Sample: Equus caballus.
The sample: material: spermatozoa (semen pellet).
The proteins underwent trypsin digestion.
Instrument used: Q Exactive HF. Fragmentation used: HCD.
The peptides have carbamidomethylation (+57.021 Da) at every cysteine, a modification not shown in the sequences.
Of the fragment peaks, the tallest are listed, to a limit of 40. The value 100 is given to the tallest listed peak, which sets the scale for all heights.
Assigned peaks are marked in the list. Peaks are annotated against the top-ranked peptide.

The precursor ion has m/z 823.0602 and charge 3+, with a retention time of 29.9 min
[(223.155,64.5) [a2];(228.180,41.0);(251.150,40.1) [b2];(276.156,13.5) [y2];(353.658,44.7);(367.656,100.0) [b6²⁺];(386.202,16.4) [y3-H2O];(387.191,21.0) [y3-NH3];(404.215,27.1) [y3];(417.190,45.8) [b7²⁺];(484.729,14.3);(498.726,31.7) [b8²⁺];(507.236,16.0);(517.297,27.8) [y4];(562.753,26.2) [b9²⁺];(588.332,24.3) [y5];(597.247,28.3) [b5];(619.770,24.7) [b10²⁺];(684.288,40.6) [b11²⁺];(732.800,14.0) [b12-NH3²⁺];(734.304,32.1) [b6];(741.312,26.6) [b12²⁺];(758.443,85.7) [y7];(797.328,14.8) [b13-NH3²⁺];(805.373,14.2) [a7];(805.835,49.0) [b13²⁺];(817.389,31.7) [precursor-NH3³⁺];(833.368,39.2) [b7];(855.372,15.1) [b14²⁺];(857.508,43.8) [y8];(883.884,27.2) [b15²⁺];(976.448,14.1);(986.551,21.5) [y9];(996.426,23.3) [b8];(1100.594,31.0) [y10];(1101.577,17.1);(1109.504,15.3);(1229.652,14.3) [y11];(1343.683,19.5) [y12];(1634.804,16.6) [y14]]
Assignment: HIDCAHVYQNENEVGLAIQEK
Match confidence: 99%
Alternative assignments: nothing close
Modified residues: only the fixed ones
Chemical formula: C105H163N31O36S
Precursor mass error: -0.4 ppm
Explained intensity: 87%
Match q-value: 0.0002
Neutral mass: 2466.159 Da